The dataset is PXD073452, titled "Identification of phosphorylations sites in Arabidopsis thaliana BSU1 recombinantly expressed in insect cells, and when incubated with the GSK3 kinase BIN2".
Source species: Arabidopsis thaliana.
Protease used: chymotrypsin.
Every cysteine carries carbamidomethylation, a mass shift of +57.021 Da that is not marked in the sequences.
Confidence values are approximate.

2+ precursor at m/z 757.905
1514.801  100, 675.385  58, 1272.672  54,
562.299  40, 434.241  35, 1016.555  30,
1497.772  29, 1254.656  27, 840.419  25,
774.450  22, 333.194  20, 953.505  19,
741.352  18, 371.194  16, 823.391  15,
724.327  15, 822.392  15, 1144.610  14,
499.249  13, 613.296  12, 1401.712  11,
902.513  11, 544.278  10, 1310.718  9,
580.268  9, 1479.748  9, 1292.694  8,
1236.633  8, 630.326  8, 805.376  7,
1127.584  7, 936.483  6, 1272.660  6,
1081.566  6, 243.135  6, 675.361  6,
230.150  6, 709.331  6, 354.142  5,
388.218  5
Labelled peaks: 333.19 y2 +KW | 434.24 y3 +T | 562.30 y4 +Q | 675.39 y5 +L | 774.45 y6 +V | 902.51 y7 +Q | 1016.56 y8 +N | 1144.61 y9 +Q | 1272.67 y10 +Q | 1401.71 y11 +E | 243.14 b2 +LE | 371.19 b3 +Q | 499.25 b4 +Q | 613.30 b5 +N | 741.35 b6 +Q | 840.42 b7 +V | 953.51 b8 +L | 1081.57 b9 +Q | 1310.72 b11 +TK | 1127.58 y9-NH3 | 1254.66 y10-H2O | 724.33 b6-NH3 | 823.39 b7-NH3 | 936.48 b8-NH3 | 1292.69 b11-H2O | 1514.80 precursor | 230.15 int TK
Putative peptide: LEQQNQVLQTKW (prob. 0.99)
Modifications: none | Molecular formula: C67H107N19O21 | Theoretical neutral mass: 1513.7889 Da | Bonds covered: 11 of 11 | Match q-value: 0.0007